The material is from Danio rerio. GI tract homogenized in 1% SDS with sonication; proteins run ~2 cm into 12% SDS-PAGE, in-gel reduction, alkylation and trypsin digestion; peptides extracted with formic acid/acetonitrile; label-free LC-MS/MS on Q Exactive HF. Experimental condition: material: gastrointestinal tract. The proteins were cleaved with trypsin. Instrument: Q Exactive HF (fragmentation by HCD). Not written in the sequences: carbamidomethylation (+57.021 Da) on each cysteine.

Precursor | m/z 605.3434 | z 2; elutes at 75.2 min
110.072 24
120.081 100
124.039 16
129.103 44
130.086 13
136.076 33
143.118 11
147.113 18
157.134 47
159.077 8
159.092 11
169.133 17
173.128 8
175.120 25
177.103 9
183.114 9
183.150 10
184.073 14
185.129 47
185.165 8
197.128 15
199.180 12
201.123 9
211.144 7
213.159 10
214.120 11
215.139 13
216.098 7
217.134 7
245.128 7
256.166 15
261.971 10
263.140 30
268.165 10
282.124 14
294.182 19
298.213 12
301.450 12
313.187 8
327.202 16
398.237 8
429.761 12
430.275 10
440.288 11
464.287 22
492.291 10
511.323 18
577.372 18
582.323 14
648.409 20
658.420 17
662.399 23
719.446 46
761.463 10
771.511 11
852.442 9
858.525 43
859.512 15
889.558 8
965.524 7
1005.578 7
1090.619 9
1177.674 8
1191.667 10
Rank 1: GFFPVAVGFIR, probability 99%
PTMs: none; Theoretical neutral mass: 1208.6706 Da; Matched intensity: 25%
Fragment matches:
| m/z | ion |
|---|---|
| 175.120 | y1 |
| 492.291 | y4 |
| 662.399 | y6 |
| 761.463 | y7 |
| 858.525 | y8 |
| 429.761 | y8²⁺ |
| 1005.578 | y9 |
| 177.103 | a2 |
| 268.165 | int(PVA) |
| 327.202 | int(VAVG) |
| 120.081 | immonium F |